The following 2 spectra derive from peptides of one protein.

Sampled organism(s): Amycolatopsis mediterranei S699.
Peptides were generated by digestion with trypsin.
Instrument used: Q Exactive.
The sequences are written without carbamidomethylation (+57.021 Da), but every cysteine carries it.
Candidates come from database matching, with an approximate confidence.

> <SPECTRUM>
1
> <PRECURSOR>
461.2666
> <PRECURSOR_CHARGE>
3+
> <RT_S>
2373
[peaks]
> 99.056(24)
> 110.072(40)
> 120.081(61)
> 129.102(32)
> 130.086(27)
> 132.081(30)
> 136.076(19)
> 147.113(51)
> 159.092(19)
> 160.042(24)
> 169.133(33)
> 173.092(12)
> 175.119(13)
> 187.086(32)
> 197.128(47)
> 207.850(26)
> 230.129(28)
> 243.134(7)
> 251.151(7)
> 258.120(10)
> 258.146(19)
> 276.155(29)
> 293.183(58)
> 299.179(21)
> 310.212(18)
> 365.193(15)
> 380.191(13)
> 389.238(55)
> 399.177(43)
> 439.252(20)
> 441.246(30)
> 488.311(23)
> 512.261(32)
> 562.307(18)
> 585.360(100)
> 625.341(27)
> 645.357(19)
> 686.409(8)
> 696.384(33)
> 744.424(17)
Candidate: FNHLLATPVIEK
Assignment confidence: 0.99
Not ruled out: -
Fragment assignments: {"imm H": 110.072, "imm F": 120.081, "y1-H2O": 129.102, "y1-NH3": 130.086, "y1": 147.113, "int(PV-CO)": 169.133, "int(AT)": 173.092, "int(PV)": 197.128, "int(IE)": 243.134, "int(HL)": 251.151, "y2-H2O": 258.146, "y2": 276.155, "y5²⁺": 293.183, "int(PVI)": 310.212, "int(NHL)": 365.193, "y3": 389.238, "b3": 399.177, "int(PVIE)": 439.252, "y4": 488.311, "b4": 512.261, "y5": 585.360, "b5": 625.341, "y6": 686.409, "b6": 696.384}

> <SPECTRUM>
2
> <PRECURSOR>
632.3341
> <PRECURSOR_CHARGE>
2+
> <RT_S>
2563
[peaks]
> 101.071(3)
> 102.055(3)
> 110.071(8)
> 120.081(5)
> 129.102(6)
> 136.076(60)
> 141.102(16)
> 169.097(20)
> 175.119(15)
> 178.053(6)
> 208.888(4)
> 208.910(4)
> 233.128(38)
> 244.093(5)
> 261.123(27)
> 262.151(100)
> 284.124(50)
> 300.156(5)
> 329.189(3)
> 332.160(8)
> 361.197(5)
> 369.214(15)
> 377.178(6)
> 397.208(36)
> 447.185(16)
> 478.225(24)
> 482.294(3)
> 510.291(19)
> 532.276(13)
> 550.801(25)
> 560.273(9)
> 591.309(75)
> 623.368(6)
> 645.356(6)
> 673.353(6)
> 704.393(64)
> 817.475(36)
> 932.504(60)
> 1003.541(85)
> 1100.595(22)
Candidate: YPADLILTDSR
Assignment confidence: 0.99
Not ruled out: -
Fragment assignments: {"imm Y": 136.076, "int(PA-CO)": 141.102, "int(PA)": 169.097, "y1": 175.119, "a2": 233.128, "b2": 261.123, "y2": 262.151, "int(PAD)": 284.124, "int(ADL)": 300.156, "b3": 332.160, "y3": 377.178, "int(PADL)": 397.208, "b4": 447.185, "y4": 478.225, "int(PADLI)": 510.291, "a5": 532.276, "y10²⁺": 550.801, "b5": 560.273, "y5": 591.309, "a6": 645.356, "b6": 673.353, "y6": 704.393, "y7": 817.475, "y8": 932.504, "y9": 1003.541, "y10": 1100.595}

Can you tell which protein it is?
ABC transporter substrate-binding protein (RAM_25620, A0A9R0NZL4).

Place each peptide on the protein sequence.
YPADLILTDSR (271-281), FNHLLATPVIEK (316-327).

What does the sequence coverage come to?
Coverage 7% (23/341 residues).